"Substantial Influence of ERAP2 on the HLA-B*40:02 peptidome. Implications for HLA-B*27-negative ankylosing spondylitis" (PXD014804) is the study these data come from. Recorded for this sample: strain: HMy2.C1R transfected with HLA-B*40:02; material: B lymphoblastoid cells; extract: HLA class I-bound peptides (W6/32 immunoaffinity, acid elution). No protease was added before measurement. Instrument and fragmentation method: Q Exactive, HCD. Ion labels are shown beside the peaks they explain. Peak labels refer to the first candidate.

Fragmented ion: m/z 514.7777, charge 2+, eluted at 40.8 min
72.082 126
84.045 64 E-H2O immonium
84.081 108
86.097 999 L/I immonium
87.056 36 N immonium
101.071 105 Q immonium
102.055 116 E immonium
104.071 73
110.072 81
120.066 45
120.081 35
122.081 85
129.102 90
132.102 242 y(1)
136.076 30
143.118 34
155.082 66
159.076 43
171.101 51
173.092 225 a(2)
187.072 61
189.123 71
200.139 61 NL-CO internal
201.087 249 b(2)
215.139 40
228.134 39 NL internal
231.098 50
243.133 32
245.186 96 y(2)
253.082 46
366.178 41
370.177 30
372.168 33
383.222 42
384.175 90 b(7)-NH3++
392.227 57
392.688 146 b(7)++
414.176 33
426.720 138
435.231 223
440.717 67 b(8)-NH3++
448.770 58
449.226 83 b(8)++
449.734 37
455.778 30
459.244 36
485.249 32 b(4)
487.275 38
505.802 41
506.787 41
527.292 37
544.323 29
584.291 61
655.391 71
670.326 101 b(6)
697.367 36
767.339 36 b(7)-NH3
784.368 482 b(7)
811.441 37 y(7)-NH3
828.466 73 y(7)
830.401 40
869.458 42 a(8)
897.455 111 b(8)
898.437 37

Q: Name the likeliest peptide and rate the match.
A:
1. AEQRGQNLL - 99%

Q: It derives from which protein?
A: Nucleoprotein TPR (TPR, P12270), residues 807 to 815.

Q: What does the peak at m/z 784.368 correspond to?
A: Peak m/z 784.368 -> b(7): the first 7 residues (AEQRGQN), charge 1+.

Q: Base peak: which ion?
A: m/z 86.097 is L/I immonium: the immonium ion of leucine or isoleucine.